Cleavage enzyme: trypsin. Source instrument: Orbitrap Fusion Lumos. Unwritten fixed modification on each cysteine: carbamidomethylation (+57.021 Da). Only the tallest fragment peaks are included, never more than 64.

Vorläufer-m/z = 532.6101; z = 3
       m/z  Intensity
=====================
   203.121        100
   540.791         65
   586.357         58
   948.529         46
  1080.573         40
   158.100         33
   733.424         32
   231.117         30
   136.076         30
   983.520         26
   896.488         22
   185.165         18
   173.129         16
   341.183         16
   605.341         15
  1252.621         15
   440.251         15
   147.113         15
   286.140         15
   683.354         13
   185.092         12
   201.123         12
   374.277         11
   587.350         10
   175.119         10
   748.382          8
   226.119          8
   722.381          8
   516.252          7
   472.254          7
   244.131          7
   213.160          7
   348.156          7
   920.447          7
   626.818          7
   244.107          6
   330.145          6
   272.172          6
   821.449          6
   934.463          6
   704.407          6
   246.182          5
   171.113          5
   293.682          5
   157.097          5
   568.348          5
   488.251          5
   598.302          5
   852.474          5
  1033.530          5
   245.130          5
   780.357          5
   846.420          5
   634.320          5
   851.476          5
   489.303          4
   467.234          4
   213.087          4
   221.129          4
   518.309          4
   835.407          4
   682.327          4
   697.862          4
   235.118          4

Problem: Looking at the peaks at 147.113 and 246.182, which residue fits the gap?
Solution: The gap comes to 99.069. The residue that fits is valine (V), residue mass 99.068.

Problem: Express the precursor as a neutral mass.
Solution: Computed: 1594.808 Da. Method: (m/z − 1.00728) × 3.

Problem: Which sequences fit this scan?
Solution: MVIGDPSYFPDKVK
Probability: 99%

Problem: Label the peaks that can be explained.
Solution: 136.076: Y immonium, 147.113: y1, 157.097: internal PS-CO, 171.113: internal IG, 185.092: internal PS, 185.165: internal VI-CO, 203.121: a2, 213.087: internal DP, 213.160: internal VI, 231.117: b2, 244.131: internal DK, 245.130: internal FP, 246.182: y2, 286.140: internal IGD, 293.682: y5++, 330.145: internal PSY-H2O, 341.183: internal PDK, 348.156: internal PSY, 374.277: y3, 440.251: internal PDKV, 488.251: a5, 489.303: y4, 516.252: b5, 540.791: y9++, 568.348: y5-H2O, 586.357: y5, 598.302: y10++, 626.818: y11++, 682.327: b7-H2O, 683.354: y12++, 733.424: y6, 896.488: y7, 983.520: y8, 1080.573: y9, 1252.621: y11

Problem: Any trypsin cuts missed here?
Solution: 1, on the C-terminal side of K12.